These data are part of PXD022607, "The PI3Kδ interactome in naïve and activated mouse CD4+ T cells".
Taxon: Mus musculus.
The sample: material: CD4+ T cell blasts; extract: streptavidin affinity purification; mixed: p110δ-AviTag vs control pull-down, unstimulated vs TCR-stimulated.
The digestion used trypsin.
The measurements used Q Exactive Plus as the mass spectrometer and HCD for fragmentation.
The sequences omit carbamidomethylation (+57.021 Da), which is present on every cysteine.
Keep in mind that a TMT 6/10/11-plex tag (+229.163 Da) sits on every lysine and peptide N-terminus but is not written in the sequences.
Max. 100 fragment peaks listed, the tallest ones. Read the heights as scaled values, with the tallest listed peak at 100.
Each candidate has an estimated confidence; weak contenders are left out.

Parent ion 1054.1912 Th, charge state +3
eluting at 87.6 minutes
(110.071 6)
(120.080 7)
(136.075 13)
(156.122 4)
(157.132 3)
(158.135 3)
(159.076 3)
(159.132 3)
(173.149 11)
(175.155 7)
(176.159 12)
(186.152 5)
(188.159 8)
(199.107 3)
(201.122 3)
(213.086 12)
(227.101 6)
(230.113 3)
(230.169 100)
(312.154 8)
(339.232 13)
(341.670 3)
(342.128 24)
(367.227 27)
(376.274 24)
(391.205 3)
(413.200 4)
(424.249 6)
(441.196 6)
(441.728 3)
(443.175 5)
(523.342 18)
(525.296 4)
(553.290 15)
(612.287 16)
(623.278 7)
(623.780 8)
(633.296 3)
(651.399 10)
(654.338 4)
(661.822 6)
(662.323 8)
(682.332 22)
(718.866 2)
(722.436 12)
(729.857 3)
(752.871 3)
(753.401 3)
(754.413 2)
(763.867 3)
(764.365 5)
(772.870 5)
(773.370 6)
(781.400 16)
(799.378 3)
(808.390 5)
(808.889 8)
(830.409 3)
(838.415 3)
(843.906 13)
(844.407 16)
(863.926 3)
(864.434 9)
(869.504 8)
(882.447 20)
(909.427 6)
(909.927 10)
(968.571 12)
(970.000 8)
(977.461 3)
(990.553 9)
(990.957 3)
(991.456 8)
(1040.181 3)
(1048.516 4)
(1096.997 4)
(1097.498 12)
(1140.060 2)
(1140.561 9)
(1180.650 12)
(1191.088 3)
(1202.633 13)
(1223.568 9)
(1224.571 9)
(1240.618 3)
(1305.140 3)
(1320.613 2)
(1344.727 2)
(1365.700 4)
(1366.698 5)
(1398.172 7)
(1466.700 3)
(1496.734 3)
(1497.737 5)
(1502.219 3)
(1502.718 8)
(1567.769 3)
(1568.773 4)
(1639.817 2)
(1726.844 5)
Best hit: none found
Measured neutral mass: 3159.552 Da